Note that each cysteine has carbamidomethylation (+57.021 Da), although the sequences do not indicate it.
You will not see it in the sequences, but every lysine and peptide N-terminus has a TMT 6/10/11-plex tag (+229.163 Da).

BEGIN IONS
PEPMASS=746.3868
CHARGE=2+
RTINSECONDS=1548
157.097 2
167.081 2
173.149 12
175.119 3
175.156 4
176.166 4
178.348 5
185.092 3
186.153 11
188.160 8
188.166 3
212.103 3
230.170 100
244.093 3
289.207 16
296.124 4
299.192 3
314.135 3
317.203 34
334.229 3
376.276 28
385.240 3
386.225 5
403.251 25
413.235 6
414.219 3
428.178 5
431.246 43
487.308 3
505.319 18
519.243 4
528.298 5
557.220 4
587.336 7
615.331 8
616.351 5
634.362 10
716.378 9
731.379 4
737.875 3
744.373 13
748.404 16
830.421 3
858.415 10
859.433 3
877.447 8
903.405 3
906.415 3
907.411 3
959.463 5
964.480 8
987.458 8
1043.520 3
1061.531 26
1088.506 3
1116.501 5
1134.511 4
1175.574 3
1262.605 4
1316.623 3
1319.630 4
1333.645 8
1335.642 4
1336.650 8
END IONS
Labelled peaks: 376.276 is y(1) +K, 505.319 is y(2) +E, 634.362 is y(3) +E, 748.404 is y(4) +N, 877.447 is y(5) +E, 964.480 is y(6) +S, 1061.531 is y(7) +P, 1175.574 is y(8) +N, 317.203 is b(1) +S, 431.246 is b(2) +N, 528.298 is b(3) +P, 615.331 is b(4) +S, 744.373 is b(5) +E, 858.415 is b(6) +N, 987.458 is b(7) +E, 1116.501 is b(8) +E, 487.308 is y(2)-18, 616.351 is y(3)-18, 731.379 is y(4)-17, 859.433 is y(5)-18, 1043.520 is y(7)-18, 413.235 is b(2)-18, 414.219 is b(2)-17, 289.207 is a(1), 403.251 is a(2), 587.336 is a(4), 716.378 is a(5), 830.421 is a(6), 959.463 is a(7), 1088.506 is a(8), 737.875 is p-17(2+), 157.097 is int PS-28, 167.081 is int PS-18, 185.092 is int PS, 212.103 is int NP, 244.093 is int EN, 296.124 is int PSE-18, 314.135 is int PSE, 428.178 is int NPSE, 557.220 is int PSENE, 230.170 is cleaved tag
Possible peptides:
- SNPSENEEK: 0.99
Modified residues: only the fixed ones | Molecular formula: C56[13C]8H104N14[15N]2O24 | Precursor error: -1.9 ppm | Share of listed intensity explained: 81% | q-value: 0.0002 | Protein: DnaJ homolog subfamily C member 3 (DNAJC3, Q13217) | Location: 134-142 | Order taken from the database: none

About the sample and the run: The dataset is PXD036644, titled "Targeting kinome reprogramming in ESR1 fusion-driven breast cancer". The study's record names Homo sapiens and Mus musculus. Cryo-pulverized tumors lysed in 8M urea, LysC/trypsin digested, TMT11 labelled, high-pH RP fractionated (96 to 25 fractions); Fe-NTA phosphopeptide enrichment; Easy-nLC 1200 with Orbitrap Fusion Lumos, HCD. The peptides come from proteins digested with trypsin. For these spectra the fragmentation method was HCD.